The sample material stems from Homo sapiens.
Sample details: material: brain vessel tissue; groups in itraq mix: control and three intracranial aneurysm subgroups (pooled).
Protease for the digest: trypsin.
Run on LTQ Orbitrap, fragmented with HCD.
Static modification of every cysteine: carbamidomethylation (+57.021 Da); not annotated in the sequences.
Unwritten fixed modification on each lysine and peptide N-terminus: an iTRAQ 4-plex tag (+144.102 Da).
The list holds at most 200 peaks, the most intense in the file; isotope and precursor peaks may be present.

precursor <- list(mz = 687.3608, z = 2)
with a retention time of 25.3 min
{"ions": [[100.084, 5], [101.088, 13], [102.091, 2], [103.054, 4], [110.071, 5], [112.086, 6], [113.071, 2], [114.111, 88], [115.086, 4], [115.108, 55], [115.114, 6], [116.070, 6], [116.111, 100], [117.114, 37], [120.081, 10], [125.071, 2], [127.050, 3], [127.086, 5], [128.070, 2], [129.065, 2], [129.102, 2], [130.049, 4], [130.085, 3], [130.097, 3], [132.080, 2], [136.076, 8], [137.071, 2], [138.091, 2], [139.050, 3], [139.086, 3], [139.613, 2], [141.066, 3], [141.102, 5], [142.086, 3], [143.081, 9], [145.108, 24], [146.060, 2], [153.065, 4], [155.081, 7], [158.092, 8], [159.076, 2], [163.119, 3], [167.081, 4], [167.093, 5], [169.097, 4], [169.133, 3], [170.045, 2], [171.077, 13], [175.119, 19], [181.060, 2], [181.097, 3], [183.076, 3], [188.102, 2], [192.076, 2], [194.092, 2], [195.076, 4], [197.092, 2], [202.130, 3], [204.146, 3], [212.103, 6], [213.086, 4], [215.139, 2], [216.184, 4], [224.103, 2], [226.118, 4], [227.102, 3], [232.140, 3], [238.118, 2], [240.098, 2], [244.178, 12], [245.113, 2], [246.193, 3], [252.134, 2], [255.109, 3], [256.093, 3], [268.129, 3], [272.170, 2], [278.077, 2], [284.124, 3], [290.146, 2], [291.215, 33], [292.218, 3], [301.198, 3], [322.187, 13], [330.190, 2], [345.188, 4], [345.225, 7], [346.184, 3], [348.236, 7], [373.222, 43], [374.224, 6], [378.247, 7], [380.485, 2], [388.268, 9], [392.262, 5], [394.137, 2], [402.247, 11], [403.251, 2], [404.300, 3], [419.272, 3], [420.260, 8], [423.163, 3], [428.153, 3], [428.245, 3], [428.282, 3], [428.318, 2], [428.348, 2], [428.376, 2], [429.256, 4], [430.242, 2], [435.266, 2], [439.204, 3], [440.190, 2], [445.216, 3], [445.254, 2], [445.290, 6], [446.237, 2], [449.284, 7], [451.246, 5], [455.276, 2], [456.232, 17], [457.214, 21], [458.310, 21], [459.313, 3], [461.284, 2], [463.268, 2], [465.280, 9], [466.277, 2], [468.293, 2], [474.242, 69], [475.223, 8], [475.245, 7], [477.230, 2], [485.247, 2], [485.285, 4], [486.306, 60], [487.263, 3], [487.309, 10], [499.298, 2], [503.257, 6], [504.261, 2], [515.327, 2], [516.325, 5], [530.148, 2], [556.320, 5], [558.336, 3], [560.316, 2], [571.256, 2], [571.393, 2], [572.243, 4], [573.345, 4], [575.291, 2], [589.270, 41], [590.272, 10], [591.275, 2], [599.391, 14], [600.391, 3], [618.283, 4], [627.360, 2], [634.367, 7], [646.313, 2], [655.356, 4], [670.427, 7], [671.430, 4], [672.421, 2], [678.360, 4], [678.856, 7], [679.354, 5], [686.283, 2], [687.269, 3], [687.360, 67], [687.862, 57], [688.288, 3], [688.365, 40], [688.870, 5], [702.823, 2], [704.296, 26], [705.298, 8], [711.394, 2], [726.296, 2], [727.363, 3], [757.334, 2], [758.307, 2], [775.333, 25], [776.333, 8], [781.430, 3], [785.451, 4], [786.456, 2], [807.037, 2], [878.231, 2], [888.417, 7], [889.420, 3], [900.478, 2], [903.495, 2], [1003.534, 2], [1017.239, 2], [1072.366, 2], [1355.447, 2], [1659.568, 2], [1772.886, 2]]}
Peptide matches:
  VEIIAN(deam)DQGNR: 0.50
  VEILAN(deam)DQGNR: 0.50
Measured neutral mass: 1372.707 Da
Annotated peaks, assuming the first:
  112.09 Imm-R-NH3
  114.11 reporter
  115.11 reporter
  115.11 reporter
  116.11 reporter
  117.11 reporter
  145.11 tag ion
  158.09 y1-NH3
  175.12 y1
  216.18 a1
  244.18 b1
  345.23 a2
  346.18 y3
  373.22 b2
  374.22 b2 13C
  456.23 y4-H2O
  457.21 y4-NH3
  458.31 a3
  459.31 a3 13C
  468.29 b3-H2O
  474.24 y4
  475.25 y4 13C
  486.31 b3
  487.31 b3 13C
  571.26 y5-H2O
  571.39 a4
  572.24 y5-NH3
  589.27 y5
  590.27 y5 13C
  591.28 y5 13C2
  599.39 b4
  600.39 b4 13C
  670.43 b5
  671.43 b5 13C
  678.36 parent-H2O^2
  687.36 parent^2
  687.86 parent^2 13C
  688.37 parent^2 13C2
  688.87 parent^2 13C3
  704.30 y6
  705.30 y6 13C
  758.31 y7-NH3
  775.33 y7
  776.33 y7 13C
  785.45 b6
  786.46 b6 13C
  888.42 y8
  889.42 y8 13C
  900.48 b7